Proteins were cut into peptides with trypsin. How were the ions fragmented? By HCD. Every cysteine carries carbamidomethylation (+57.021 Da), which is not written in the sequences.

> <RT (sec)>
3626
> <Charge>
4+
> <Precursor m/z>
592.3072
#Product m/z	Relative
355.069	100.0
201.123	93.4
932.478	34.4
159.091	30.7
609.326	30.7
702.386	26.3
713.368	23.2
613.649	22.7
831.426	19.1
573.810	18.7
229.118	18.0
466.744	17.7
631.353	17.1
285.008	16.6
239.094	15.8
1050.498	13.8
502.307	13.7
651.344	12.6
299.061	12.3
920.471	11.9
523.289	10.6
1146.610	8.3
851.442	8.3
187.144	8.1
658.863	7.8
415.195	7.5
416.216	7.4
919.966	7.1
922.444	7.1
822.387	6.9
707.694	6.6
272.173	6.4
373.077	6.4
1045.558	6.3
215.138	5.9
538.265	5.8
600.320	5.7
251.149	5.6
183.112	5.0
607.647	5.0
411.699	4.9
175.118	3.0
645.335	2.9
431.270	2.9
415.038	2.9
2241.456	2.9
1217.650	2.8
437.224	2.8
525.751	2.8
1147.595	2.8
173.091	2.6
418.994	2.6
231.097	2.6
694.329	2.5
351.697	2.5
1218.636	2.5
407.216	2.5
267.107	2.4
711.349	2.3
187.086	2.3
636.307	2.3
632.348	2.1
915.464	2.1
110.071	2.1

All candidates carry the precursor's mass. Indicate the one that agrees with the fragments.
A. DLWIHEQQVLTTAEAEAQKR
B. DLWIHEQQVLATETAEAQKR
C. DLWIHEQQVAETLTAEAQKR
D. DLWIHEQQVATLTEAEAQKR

Answer: D

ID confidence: firm
Fragment matches:
y1: 175.118
y3: 431.270
y4: 502.307
y5: 631.353
y6: 702.386
y6^2+: 351.697
y7: 831.426
y7^2+: 416.216
y8: 932.478
y8^2+: 466.744
y9: 1045.558
y9^2+: 523.289
y10: 1146.610
y10^2+: 573.810
y11: 1217.650
y11^2+: 609.326
y12^2+: 658.863
y15^2+: 851.442
y16^2+: 919.966
y16^3+: 613.649
y17^3+: 651.344
y18^3+: 713.368
b2: 229.118
b3: 415.195
b7: 922.444
b8: 1050.498
b8^2+: 525.751
y7-18^2+: 407.216
y8-17: 915.464
y11-18^2+: 600.320
a2: 201.123
AT internal: 173.091
TL-28 internal: 187.144
TL internal: 215.138
TE internal: 231.097
IH internal: 251.149
HE internal: 267.107
imm. H: 110.071
imm. W: 159.091
y16^2+ M+1: 920.471